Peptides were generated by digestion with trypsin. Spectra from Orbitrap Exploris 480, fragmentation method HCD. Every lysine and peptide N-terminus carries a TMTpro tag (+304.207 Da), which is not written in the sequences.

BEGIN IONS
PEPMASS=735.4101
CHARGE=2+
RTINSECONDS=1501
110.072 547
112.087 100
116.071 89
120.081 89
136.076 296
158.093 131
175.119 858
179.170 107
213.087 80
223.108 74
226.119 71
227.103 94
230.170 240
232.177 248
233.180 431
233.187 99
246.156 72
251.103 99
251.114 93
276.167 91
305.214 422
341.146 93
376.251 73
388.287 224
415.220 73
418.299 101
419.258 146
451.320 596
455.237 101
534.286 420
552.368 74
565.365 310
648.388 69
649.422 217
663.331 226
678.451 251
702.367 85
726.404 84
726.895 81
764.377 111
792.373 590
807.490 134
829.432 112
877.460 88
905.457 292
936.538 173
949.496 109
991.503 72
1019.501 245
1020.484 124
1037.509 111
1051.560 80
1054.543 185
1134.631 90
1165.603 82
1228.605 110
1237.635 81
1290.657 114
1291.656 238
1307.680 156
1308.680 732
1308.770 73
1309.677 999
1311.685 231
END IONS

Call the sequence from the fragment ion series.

Since the precursor at m/z 735.4101 has charge 2+, its neutral mass is 1468.806 Da.

y series, read from the C-terminus, starting from water plus a proton (19.018):
y1 451.320: +432.302 = K(+304.21)
y2 565.365: +114.045 = N
y3 678.451: +113.086 = L/I
y4 807.490: +129.039 = E
y5 936.538: +129.048 = E
y6 1051.560: +115.022 = D
Mass difference, last y ion to MH+: 418.25 = N with the terminal +304.21

From a start of one proton (1.007), the b ions read from the N-terminal end:
b1 419.258: +418.251 = N with the terminal +304.21
b2 534.286: +115.028 = D
b3 663.331: +129.045 = E
b4 792.373: +129.042 = E
b5 905.457: +113.084 = L/I
b6 1019.501: +114.044 = N
Whole peptide (MH+, less water) minus the last b ion: 432.30 = K(+304.21)

Peptide match NDEELNK; calc. mass 1468.802 Da. Telling L from I takes more than these masses.

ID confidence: near certain
Fragment matches:
cleaved tag 305.214
b_1+ 419.258
y_1+ 451.320
b_2+ 534.286
y_2+ 565.365
b_3+ 663.331
y_3+ 678.451
precursor-H2O++ 726.404
precursor-NH3++ 726.895
a_4+ 764.377
b_4+ 792.373
y_4+ 807.490
a_5+ 877.460
b_5+ 905.457
y_5+ 936.538
a_6+ 991.503
b_6+ 1019.501
y_6+ 1051.560